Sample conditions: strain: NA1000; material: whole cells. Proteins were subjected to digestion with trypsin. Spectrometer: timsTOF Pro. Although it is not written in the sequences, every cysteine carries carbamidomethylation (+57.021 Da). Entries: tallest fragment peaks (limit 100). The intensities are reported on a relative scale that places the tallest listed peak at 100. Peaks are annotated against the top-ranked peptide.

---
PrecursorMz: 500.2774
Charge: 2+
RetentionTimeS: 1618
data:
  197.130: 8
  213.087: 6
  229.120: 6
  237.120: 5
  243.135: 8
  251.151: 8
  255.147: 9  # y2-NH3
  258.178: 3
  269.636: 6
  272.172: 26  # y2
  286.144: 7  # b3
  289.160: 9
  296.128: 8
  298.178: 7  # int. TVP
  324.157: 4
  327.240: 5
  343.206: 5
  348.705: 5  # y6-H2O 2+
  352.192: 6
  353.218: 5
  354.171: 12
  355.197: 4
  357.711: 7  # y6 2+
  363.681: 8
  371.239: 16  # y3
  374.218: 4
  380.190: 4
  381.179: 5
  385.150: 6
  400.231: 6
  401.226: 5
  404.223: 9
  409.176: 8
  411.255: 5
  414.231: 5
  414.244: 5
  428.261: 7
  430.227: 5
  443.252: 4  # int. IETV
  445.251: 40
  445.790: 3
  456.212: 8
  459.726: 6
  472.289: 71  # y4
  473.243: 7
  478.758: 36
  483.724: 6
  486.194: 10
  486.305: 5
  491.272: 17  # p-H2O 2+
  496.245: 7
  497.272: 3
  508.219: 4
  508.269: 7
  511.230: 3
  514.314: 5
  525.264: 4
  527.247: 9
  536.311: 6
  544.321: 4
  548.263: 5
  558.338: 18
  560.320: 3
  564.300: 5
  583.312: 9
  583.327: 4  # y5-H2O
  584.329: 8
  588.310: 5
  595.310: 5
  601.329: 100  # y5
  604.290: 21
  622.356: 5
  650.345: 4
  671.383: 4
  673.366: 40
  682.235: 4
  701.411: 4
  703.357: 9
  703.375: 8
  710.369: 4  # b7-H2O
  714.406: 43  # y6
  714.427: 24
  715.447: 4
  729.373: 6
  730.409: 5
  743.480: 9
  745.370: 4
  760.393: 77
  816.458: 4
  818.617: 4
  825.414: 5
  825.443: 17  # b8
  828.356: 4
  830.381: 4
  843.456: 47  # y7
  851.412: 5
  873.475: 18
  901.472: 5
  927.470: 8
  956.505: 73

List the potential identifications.
1) GVEIETVPR	0.99

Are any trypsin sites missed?
None were missed.

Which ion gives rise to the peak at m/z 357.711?
The ion y6 2+ gives the peak at m/z 357.711; it corresponds to the last 6 residues (IETVPR), charge 2+.

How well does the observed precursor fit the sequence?
theoretical_mz=500.2771; error=+0.6 ppm.

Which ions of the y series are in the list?
y2, y3, y4, y5, y6 and y7.